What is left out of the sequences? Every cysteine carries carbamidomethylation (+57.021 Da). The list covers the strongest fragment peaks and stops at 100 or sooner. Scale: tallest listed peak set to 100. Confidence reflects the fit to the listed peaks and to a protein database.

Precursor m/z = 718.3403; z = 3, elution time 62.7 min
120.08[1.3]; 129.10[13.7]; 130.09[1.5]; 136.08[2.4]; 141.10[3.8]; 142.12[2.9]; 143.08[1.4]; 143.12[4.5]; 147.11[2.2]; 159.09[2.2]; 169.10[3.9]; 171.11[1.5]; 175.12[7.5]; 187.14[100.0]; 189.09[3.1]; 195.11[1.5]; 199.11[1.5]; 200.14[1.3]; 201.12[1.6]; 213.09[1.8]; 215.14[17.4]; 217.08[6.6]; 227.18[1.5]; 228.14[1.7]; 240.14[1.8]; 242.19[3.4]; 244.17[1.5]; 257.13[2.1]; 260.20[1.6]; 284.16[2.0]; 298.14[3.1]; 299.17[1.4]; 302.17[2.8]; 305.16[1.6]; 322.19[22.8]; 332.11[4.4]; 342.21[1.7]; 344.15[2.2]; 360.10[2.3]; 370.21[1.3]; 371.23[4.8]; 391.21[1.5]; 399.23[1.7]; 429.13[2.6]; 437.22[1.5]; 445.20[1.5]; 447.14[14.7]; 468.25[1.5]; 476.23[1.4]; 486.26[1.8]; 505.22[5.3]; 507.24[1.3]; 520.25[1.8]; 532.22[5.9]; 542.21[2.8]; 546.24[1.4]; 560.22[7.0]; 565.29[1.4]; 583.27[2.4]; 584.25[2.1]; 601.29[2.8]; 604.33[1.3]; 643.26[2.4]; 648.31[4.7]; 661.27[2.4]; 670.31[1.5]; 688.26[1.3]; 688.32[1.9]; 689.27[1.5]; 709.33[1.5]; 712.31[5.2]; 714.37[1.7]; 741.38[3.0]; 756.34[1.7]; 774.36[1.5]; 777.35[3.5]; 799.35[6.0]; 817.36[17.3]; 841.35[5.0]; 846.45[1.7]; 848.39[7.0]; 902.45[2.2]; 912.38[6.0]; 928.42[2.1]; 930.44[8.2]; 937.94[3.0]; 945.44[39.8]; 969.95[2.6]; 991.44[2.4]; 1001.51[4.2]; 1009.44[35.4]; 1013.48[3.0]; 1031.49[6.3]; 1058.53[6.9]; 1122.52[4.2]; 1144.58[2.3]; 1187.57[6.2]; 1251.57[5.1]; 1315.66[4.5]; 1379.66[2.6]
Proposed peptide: TLSEDDLKEIPAEQM(ox)DFR
Match probability: 99%
Other possibilities: none
Modifications: oxidation on M15 | Chemical formula: C91H145N23O35S | Calculated mass: 2151.9994 Da | Matched intensity: 74% | Bonds covered: 15 of 17 | Protein: Myosin light chain kinase, smooth muscle (MYLK, Q15746) | Position in protein: 909-926 | Measured neutral mass: 2151.999 Da | Order not fixed by the main ion series: T1-L2, E4-D5
Fragment assignments: 175.12 y1 +R; 322.19 y2 +F; 437.22 y3 +D; 584.25 y4 +M(ox); 712.31 y5 +Q; 841.35 y6 +E; 912.38 y7 +A; 1009.44 y8 +P; 505.22 y8(2+); 1122.52 y9 +I; 1251.57 y10 +E; 1379.66 y11 +K; 969.95 y16(2+); 215.14 b2 +TL; 302.17 b3 +S; 546.24 b5 +ED; 661.27 b6 +D; 774.36 b7 +L; 902.45 b8 +K; 1031.49 b9 +E; 1144.58 b10 +I; 305.16 y2-17; 520.25 y4-64; 648.31 y5-64; 777.35 y6-64; 848.39 y7-64; 945.44 y8-64; 991.44 y8-18; 1058.53 y9-64; 1187.57 y10-64; 1315.66 y11-64; 937.94 y16-64(2+); 284.16 b3-18; 643.26 b6-18; 756.34 b7-18; 1013.48 b9-18; 507.24 b9-18(2+); 187.14 a2; 141.10 internal-PA-28; 169.10 internal-PA; 189.09 internal-SE-28; 201.12 internal-LS; 217.08 internal-SE; 242.19 internal-LK; 298.14 internal-PAE; 332.11 internal-SED; 344.15 internal-DDL; 360.10 internal-EDD; 371.23 internal-LKE; 445.20 internal-LSED; 447.14 internal-SEDD; 486.26 internal-DLKE; 688.26 internal-PAEQM(ox)D; 120.08 immonium F

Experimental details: The sample was prepared from Homo sapiens. Sample details: clinical group: histologically normal; time: fetal; material: heart; extract: basic reversed-phase peptide fractionation; method: basic reversed-phase fractionation, LTQ Orbitrap Elite; fraction: 12. The protease used was trypsin. The fragmentation method was HCD.